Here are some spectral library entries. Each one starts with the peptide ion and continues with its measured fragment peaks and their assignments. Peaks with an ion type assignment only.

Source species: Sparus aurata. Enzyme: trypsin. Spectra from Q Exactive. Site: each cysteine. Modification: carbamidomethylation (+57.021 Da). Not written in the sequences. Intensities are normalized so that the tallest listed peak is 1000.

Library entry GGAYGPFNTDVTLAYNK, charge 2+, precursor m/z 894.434
(127.0865, 128) "int(GP-CO)"
(129.1022, 213) "y1-H2O"
(136.0756, 1000) "imm. Y"
(147.1126, 131) "y1"
(155.0812, 176) "int(GP)"
(186.0870, 132) "b3"
(217.1330, 162) "int(PF-CO)"
(245.1282, 114) "int(PF)"
(261.1555, 366) "y2"
(359.1707, 131) "int(PFN)"
(416.1930, 102) "int(GPFN)"
(424.2190, 394) "y3"
(495.2555, 449) "y4"
(608.3412, 172) "y5"
(691.8504, 147) "y12++"
(709.3864, 347) "y6"
(808.4510, 169) "y7"
(923.4781, 219) "y8"
(1024.5271, 220) "y9"
(1121.5498, 113) "y10-NH3"
(1138.5724, 318) "y10"
(1285.6384, 135) "y11"
(1382.6992, 157) "y12"
(1383.6962, 217) "y12 isotope"
(1439.7147, 204) "y13"
Estimated confidence: 0.99

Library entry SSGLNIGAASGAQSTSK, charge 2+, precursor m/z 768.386
(129.1013, 128) "y1-H2O"
(147.1117, 72) "y1"
(157.0597, 68) "b2-H2O"
(200.1380, 71) "int(LN-CO)"
(214.0800, 175) "b3-H2O"
(228.1332, 104) "int(LN)"
(232.0910, 178) "b3"
(285.1529, 113) "int(GLN)"
(317.1797, 136) "y3-H2O"
(345.1750, 69) "b4"
(422.2211, 145) "y4"
(441.2051, 83) "b5-H2O"
(442.1897, 169) "b5-NH3"
(459.2159, 133) "b5"
(544.3060, 45) "a6"
(550.2792, 71) "y5"
(572.2979, 80) "b6"
(621.3161, 47) "y6"
(678.3367, 112) "y7"
(765.3679, 161) "y8"
(836.4045, 271) "y9"
(907.4408, 132) "y10"
(946.4482, 54) "y11-H2O"
(964.4617, 1000) "y11"
(1077.5433, 174) "y12"
(1191.5890, 173) "y13"
Estimated confidence: 0.99

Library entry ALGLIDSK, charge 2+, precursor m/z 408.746
(84.0810, 76) "imm. K-NH3"
(86.0966, 1000) "imm. L/I"
(88.0394, 41) "imm. D"
(129.1017, 90) "y1-H2O"
(130.0857, 38) "y1-NH3"
(143.1172, 43) "int(LG-CO)"
(147.1120, 83) "y1"
(157.1328, 475) "a2"
(171.1119, 40) "int(LG)"
(185.1275, 120) "b2"
(216.1330, 23) "y2-H2O"
(234.1435, 156) "y2"
(242.1485, 44) "b3"
(349.1698, 78) "y3"
(462.2529, 51) "y4"
(632.3574, 171) "y6"
Estimated confidence: 0.99

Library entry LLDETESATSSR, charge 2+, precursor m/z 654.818
(102.0549, 209) "imm. E"
(159.0753, 93) "int(SA)"
(175.1179, 249) "y1"
(199.1792, 924) "a2"
(201.1219, 117) "int(LD-CO)"
(217.0806, 89) "int(ES)"
(227.1740, 249) "b2"
(229.1169, 118) "int(LD)"
(245.0750, 107) "int(DE)"
(342.1997, 199) "b3"
(450.2281, 98) "y4"
(521.2644, 116) "y5"
(608.2956, 367) "y6"
(737.3376, 265) "y7"
(838.3843, 427) "y8"
(967.4280, 188) "y9"
(1064.4402, 87) "y10-H2O"
(1082.4520, 1000) "y10"
Estimated confidence: 0.99

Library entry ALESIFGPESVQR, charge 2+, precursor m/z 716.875
(101.0709, 183) "imm. Q"
(120.0804, 280) "imm. F"
(157.1329, 371) "a2"
(173.1277, 240) "int(SI-CO)"
(175.1181, 210) "y1"
(185.1277, 411) "b2"
(189.0861, 87) "int(ES-CO)"
(199.0704, 100) "int(ES-H2O)"
(201.1223, 122) "int(SI)"
(217.0810, 126) "int(ES)"
(314.1693, 91) "b3"
(383.1906, 292) "b4-H2O"
(401.1995, 133) "b4"
(489.2760, 109) "y4"
(496.2742, 87) "b5-H2O"
(772.3906, 681) "y7"
(919.4583, 1000) "y8"
(1032.5411, 105) "y9"
Estimated confidence: 0.99